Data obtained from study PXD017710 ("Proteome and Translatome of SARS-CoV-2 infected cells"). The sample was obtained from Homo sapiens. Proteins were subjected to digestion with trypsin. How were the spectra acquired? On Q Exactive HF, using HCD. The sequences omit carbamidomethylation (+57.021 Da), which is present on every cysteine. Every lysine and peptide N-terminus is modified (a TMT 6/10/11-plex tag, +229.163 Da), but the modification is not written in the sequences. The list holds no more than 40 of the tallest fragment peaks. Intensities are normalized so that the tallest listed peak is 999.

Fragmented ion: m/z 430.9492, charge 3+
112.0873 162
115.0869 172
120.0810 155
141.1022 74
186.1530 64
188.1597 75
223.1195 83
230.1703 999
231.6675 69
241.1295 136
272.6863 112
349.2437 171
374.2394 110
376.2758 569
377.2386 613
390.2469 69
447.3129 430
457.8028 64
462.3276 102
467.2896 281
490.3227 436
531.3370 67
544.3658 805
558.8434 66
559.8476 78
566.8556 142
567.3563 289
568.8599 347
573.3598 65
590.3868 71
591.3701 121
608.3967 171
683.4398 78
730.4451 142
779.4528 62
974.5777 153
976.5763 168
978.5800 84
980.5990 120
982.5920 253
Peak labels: 112.0873 = R-NH3 immonium; 120.0810 = F immonium; 230.1703 = cleaved tag; 272.6863 = y3++; 349.2437 = a1; 374.2394 = b4++; 376.2758 = y1; 377.2386 = b1; 447.3129 = y2; 457.8028 = y6++; 462.3276 = a2; 490.3227 = b2; 544.3658 = y3; 573.3598 = b3-H2O; 591.3701 = b3; 683.4398 = y4-NH3; 730.4451 = b4-NH3
Sequence: FITRPAK (firm)
PTMs: only the fixed ones | Formula: C55[13C]8H105N13[15N]2O13 | Calculated monoisotopic mass: 1289.8225 Da | Mass error: +2.5 ppm | Intensity explained: 62% | Cleavages seen: 6 of 6 | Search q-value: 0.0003 | Species: Homo sapiens | Stretches of unproven order: none